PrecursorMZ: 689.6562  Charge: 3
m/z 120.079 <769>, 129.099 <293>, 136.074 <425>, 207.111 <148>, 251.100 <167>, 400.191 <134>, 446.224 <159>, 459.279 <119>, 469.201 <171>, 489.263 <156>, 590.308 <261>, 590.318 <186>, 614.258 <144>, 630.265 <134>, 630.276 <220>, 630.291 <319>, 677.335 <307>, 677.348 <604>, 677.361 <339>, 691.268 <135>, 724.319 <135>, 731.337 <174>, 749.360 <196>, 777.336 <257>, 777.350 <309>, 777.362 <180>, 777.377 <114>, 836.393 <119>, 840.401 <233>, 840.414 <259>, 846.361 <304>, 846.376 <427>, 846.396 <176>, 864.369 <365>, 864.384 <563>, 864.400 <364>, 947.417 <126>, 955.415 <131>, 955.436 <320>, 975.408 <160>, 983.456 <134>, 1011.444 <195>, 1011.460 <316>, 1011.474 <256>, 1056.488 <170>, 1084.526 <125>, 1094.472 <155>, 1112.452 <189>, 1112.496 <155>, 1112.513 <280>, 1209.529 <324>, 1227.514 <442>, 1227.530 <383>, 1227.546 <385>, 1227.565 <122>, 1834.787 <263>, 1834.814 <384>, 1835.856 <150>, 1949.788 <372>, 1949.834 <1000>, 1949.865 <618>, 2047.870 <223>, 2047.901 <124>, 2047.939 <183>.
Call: DQRTEFSFTDYSTKENV [confident]
Formula: C89H131N23O34
Mass error: +11.5 ppm
Bond coverage: 12 of 16
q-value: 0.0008
From protein: Cochlin (COCH, O43405)
Position in protein: 414-430
Taxon: Homo sapiens
Residues the ladder does not order: D1-R3, T4-E5, K14-E15
Interpreted peaks:
489.263 → y4
590.318 → y5 +T
677.348 → y6 +S
840.414 → y7 +Y
955.436 → y8 +D
1056.488 → y9 +T
400.191 → b3 +DQR
630.291 → b5 +TE
777.350 → b6 +F
864.384 → b7 +S
1011.460 → b8 +F
1112.496 → b9 +T
1227.530 → b10 +D
614.258 → b10++
1835.856 → b15
1949.865 → b16 +N
975.408 → b16++
846.376 → b7-H2O
1094.472 → b9-H2O
1209.529 → b10-H2O
749.360 → a6
836.393 → a7
983.456 → a8
251.100 → internal-YS
446.224 → internal-STKE
120.079 → Imm-F
136.074 → Imm-Y

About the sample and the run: This sample is of Homo sapiens origin. Experimental condition: run type: fraction series; strain: IHW09061; material: HLA-homozygous B lymphoblastoid cells; medium: RPMI with 15% fetal bovine serum and sodium pyruvate; extract: HLA-DQ-bound peptides (SPVL3 antibody affinity eluate); fraction: RP-HPLC fraction 21. Measurement was carried out with no protease digestion. MS used: TripleTOF 5600.